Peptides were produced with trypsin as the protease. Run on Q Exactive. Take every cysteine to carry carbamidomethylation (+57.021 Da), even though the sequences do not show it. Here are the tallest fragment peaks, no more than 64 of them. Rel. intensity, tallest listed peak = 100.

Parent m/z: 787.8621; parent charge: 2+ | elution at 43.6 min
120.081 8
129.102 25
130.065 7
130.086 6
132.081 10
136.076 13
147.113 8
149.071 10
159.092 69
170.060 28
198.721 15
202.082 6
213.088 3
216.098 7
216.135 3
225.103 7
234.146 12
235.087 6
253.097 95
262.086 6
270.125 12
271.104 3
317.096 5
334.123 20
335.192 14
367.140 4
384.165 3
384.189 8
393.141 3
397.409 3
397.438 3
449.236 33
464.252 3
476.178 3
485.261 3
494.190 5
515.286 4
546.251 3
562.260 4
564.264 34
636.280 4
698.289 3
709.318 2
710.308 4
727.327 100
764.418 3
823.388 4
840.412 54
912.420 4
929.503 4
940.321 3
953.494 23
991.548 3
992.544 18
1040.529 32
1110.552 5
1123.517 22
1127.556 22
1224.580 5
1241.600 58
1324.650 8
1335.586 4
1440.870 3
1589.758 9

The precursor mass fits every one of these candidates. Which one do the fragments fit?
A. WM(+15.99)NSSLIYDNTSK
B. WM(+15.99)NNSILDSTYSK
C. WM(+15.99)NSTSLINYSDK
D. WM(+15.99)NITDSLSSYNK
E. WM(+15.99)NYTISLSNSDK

Pick A, WM(+15.99)NSSLIYDNTSK. Totals of matched b and y ions: 12 for A, 5 for B, 5 for C, 4 for D and 4 for E.

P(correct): 99%
Peaks accounted for: y1-H2O 129.102; y1-NH3 130.086; imm(Y) 136.076; y1 147.113; imm(W) 159.092; int NS 202.082; int NT 216.098; y2-H2O 216.135; y2 234.146; int M(+15.99)N 262.086; b2-CH4SO 270.125; b2 334.123; y3 335.192; b3-CH4SO 384.165; int YDN 393.141; y4 449.236; int YDNT 494.190; y5-H2O 546.251; y5 564.264; y6-H2O 709.318; y6 727.327; y7-NH3 823.388; y7 840.412; y8 953.494; y9 1040.529; y10 1127.556; y11-NH3 1224.580; y11 1241.600; y12-CH4SO 1324.650